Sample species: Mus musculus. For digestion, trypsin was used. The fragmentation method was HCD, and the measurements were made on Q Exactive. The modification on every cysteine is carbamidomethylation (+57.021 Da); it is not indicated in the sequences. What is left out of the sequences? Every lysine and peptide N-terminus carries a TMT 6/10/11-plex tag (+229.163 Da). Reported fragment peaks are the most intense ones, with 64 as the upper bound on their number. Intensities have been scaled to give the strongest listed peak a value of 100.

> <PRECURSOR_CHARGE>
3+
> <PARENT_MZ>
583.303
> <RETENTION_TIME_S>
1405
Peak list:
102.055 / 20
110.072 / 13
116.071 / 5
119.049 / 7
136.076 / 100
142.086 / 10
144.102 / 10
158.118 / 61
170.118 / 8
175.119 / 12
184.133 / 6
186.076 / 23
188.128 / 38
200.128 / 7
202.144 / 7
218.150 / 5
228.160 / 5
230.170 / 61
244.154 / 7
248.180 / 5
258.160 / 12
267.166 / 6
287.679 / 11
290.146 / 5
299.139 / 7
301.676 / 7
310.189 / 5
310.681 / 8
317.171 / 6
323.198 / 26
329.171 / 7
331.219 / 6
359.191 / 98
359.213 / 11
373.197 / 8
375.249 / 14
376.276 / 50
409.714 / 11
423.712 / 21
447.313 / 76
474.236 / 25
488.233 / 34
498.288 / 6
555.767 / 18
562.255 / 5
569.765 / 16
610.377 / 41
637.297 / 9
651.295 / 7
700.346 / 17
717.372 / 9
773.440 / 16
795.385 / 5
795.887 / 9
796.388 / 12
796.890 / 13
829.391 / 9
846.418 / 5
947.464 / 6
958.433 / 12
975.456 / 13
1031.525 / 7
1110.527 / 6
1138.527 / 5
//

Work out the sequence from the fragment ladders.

Neutral precursor mass: 1746.887 Da, from m/z 583.303 at charge 3+.

y ladder as read from the C-terminus, with water plus a proton (19.018) as the base:
y1 376.276: +357.258 = K(+229.16)
y2 447.313: +71.037 = A
y3 610.377: +163.064 = Y
y4 773.440: +163.063 = Y
y6 1031.525: +258.085 = a gap consistent with E + E
MH+ exceeds the last y ion by 716.37, corresponding to a stretch of undetermined residues

From a start of one proton (1.007), the b ions read from the N-terminal end:
b1 359.213: +358.206 = E with the terminal +229.16
b ion 717.372: +358.159 = a stretch of undetermined residues
b ion 846.418: +129.046 = E
b ion 975.456: +129.038 = E
b ion 1138.527: +163.071 = Y
Step from the final b ion to the whole peptide (MH+ - H2O): 591.36 = a stretch of undetermined residues

Together the steps give E[358.159]EEYYAK, with each open stretch written as its mass.

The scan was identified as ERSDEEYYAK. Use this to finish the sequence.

358.159 = RSD (calculated 358.160)
The whole peptide comes to 1746.883 Da, against 1746.887 measured.

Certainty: 99%
Fragment matches: y1 = 376.276, y2 = 447.313, y3 = 610.377, y4 = 773.440, y6 = 1031.525, b1 = 359.213, b2^2 = 258.160, b3^2 = 301.676, b4 = 717.372, b4^2 = 359.191, b5 = 846.418, b5^2 = 423.712, b6 = 975.456, b6^2 = 488.233, b7 = 1138.527, b7^2 = 569.765, b8^2 = 651.295, b2-NH3 = 498.288, b4-NH3 = 700.346, b5-NH3 = 829.391, b6-NH3 = 958.433, a1 = 331.219, a6 = 947.464, a7 = 1110.527, immonium E = 102.055, immonium Y = 136.076, cleaved tag = 230.170